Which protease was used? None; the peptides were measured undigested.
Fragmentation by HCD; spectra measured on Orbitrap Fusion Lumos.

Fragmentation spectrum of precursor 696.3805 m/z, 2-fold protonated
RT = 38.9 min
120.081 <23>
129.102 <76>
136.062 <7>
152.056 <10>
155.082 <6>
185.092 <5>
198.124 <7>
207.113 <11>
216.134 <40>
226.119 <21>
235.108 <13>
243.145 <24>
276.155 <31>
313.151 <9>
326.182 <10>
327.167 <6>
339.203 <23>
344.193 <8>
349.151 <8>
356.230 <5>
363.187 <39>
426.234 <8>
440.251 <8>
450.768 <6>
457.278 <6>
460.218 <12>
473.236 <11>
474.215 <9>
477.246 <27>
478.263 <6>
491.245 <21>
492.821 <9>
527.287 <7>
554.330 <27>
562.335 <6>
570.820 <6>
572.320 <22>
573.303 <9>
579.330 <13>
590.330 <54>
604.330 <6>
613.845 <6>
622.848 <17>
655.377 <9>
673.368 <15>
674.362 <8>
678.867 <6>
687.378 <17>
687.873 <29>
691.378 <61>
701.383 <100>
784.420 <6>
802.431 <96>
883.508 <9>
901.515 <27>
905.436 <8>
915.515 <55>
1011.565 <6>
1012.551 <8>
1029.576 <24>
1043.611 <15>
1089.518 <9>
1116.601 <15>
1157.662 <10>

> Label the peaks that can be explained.
y2 (276.155) | y3 (363.187) | y4 (491.245) | y5 (604.330) | y6 (701.383) | y7 (802.431) | y8 (915.515) | y9 (1043.611) | y10 (1157.662) | y10^2 (579.330) | b2 (235.108) | b3 (349.151) | b4 (477.246) | b5 (590.330) | b6 (691.378) | b8 (901.515) | b9 (1029.576) | b10 (1116.601) | b11^2 (622.848) | y4-H2O (473.236) | y4-NH3 (474.215) | y7-H2O (784.420) | y10-NH3^2 (570.820) | b4-NH3 (460.218) | b5-H2O (572.320) | b5-NH3 (573.303) | b6-H2O (673.368) | b8-H2O (883.508) | b9-H2O (1011.565) | b9-NH3 (1012.551) | b11-H2O^2 (613.845) | a2 (207.113) | a5 (562.335) | precursor-H2O^2 (687.378) | precursor-NH3^2 (687.873) | internal SK-H2O (198.124) | internal SK (216.134) | internal NK (243.145) | internal QSK-H2O (326.182) | internal PIQ (339.203) | internal QSK (344.193) | internal NKI (356.230) | internal PIQS (426.234) | internal TPIQ (440.251) | internal NKIT (457.278) | internal PIQSK (554.330) | immonium F (120.081)

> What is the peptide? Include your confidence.
FSNKITPIQSKE
Assignment confidence: 99%

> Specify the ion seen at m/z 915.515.
Identity of m/z 915.515: y8 - the last 8 residues (ITPIQSKE), charge 1+.